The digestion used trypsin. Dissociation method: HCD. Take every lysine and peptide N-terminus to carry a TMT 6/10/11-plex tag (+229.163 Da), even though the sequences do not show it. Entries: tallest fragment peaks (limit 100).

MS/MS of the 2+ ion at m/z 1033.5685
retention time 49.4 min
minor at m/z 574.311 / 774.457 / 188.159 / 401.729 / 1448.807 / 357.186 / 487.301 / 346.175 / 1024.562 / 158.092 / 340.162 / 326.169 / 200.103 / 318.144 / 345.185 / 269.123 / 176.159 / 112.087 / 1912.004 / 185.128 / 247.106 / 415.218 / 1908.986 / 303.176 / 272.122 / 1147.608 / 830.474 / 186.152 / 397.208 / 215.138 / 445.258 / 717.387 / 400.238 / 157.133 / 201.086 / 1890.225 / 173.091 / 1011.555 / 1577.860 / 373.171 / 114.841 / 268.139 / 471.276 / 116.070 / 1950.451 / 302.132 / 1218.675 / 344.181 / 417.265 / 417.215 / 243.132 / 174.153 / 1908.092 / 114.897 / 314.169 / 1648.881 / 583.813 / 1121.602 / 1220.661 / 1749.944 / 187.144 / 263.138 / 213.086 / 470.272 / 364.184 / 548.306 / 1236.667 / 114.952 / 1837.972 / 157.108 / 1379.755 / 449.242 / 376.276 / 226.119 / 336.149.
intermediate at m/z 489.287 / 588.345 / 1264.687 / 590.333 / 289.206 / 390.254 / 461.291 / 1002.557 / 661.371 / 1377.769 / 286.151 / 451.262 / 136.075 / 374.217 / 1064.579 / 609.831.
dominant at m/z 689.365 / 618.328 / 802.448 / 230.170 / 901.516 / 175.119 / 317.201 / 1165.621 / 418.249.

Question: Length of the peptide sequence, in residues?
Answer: A total of 17 residues.

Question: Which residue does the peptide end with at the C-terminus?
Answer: It is arginine (R).

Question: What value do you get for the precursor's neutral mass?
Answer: Using (m/z − 1.00728) × 2, the mass is 2065.122 Da.

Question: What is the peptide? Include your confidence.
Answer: STAEAIVYTALETLAQR 0.90

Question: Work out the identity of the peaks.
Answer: 175.119: y1, 303.176: y2, 374.217: y3, 487.301: y4, 588.345: y5, 717.387: y6, 830.474: y7, 451.262: y8^2, 1002.557: y9, 1264.687: y11, 1377.769: y12, 1448.807: y13, 1577.860: y14, 1648.881: y15, 1749.944: y16, 317.201: b1, 418.249: b2, 489.287: b3, 618.328: b4, 689.365: b5, 802.448: b6, 901.516: b7, 1064.579: b8, 1165.621: b9, 1236.667: b10, 157.108: y1-H2O, 158.092: y1-NH3, 286.151: y2-NH3, 357.186: y3-NH3, 470.272: y4-NH3, 574.311: y10-H2O^2, 400.238: b2-H2O, 471.276: b3-H2O, 1147.608: b9-H2O, 289.206: a1, 390.254: a2, 461.291: a3, 590.333: a4, 661.371: a5, 774.457: a6, 1024.562: p-H2O^2, 157.133: int AI-CO, 173.091: int TA, 185.128: int AI, 187.144: int TL-CO, 200.103: int AQ, 201.086: int AE, 215.138: int TL, 243.132: int LE, 263.138: int VY, 272.122: int AEA, 302.132: int TAE, 314.169: int EAI, 326.169: int LET-H2O, 344.181: int LET, 346.175: int VYT-H2O, 364.184: int VYT, 373.171: int TAEA, 415.218: int TALE, 112.087: imm. R-NH3, 136.075: imm. Y, 230.170: cleaved tag

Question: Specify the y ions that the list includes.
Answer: y1, y2, y3, y4, y5, y6, y7, y8, y9, y11, y12, y13, y14, y15 and y16.

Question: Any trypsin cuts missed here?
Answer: None were missed.

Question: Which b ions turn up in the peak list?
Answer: b1, b2, b3, b4, b5, b6, b7, b8, b9 and b10.